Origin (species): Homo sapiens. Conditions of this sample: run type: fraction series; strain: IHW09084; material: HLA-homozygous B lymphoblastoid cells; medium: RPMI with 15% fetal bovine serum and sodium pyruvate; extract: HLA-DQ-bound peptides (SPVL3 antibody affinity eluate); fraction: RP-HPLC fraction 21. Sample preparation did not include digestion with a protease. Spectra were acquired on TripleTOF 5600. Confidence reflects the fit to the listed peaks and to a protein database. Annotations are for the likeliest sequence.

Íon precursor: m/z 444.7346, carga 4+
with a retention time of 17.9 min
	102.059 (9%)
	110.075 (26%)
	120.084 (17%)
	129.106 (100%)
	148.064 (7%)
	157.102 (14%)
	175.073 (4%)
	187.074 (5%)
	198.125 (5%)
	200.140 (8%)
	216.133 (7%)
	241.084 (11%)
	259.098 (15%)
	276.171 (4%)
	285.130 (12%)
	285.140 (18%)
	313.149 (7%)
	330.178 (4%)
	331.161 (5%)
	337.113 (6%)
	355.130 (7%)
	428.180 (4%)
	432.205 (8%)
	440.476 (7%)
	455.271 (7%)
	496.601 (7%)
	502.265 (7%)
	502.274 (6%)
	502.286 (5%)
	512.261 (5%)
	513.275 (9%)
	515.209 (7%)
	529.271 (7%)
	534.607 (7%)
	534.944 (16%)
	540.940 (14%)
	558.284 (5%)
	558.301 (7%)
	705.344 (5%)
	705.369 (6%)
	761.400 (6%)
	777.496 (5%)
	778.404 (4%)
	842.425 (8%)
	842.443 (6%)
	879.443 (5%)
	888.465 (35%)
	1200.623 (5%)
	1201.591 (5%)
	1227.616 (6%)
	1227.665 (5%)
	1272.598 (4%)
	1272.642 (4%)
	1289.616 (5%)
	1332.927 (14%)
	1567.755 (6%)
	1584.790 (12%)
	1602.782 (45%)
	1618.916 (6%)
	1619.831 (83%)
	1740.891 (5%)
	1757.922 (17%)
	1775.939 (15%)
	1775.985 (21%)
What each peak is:
1619.831: y11
534.607: b11+++
1602.782: y11-NH3
1584.790: b11-NH3
440.476: precursor-NH3++++
888.465: precursor++
513.275: int QQQK
ID: RM[+15.9949]WKRQQQKWER (confidence 30%); alternatively KMREQQALSREAKNS (confidence 20%)
The fragments do not clearly separate these candidates.
Observed mass: 1774.909 Da